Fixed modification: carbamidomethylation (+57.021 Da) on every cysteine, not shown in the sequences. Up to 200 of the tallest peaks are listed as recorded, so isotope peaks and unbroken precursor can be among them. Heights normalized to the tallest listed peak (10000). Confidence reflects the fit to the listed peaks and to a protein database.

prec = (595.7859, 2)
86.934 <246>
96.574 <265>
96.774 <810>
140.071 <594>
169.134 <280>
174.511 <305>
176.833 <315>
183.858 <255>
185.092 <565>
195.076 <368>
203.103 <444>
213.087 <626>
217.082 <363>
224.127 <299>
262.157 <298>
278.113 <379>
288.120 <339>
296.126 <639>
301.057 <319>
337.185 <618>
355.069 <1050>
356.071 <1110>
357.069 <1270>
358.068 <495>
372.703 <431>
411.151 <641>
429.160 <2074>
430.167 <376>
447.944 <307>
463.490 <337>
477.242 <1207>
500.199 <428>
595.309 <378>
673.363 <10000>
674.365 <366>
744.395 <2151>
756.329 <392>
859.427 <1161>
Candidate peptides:
1. ETTDAPVTNSR (90%)
Formula: C47H79N15O21
Precursor mass error: -0.2 ppm
Explained intensity: 63%
From protein: Negative regulator of flagellin synthesis (flgM, P0AEM4)
Residues: 19-29
Measured neutral mass: 1189.557 Da
Order not shown by the fragments: E1-T3, P6-V7, T8-R11
What each peak is:
673.363  y6+
744.395  y7+
429.160  b4-H2O+
477.242  y4+
859.427  y8+
213.087  b2-H2O+
337.185  y6++
203.103  a2+
372.703  y7++
500.199  b5-H2O+
430.167  b4-H2O+ isotope
674.365  y6+ isotope
217.082  internal-TD
288.120  internal-TDA

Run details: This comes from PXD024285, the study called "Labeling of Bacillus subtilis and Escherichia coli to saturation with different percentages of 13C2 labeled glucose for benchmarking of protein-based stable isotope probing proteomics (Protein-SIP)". The study's record names Escherichia coli and Bacillus subtilis subsp. subtilis 6051-HGW. Cell pellets lysed in SDS/DTT buffer at 95 °C, FASP tryptic digestion; 400-800 ng peptides on C18 precolumn and 50 cm PepMap C18 column, 140 min gradient, Q Exactive Plus, MS1 resolution 70,000, data-dependent MS/MS. The enzyme used for digestion was trypsin. Spectra were acquired by HCD fragmentation; the instrument was Q Exactive Plus.